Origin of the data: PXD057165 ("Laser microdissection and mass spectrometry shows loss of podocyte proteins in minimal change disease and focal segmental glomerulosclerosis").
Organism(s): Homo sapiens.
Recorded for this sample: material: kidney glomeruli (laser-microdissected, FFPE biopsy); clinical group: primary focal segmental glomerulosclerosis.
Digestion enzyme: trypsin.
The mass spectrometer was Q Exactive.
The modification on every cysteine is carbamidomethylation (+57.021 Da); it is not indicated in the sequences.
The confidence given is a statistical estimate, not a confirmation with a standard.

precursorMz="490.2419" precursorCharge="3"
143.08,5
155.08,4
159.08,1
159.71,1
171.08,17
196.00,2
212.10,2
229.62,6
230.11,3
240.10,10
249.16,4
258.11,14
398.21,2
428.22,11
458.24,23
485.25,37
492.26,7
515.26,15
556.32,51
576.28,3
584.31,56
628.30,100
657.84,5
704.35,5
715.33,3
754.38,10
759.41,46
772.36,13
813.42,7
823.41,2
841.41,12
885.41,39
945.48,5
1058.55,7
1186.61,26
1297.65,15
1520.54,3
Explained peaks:
458.24	y4
229.62	y4^2
515.26	y5
628.30	y6
715.33	y7
772.36	y8
885.41	y9
428.22	b4
485.25	b5
584.31	b6
754.38	b8
841.41	b9
823.41	b9-H2O
556.32	a6
813.42	a9
143.08	internal P(+15.99)G-CO
171.08	internal P(+15.99)G
240.10	internal P(+15.99)GS-H2O
258.11	internal P(+15.99)GS
Best candidate: RGVDGVP(+15.99)GSP(+15.99)GP(+15.99)P(+15.99)GR (prob. 75%)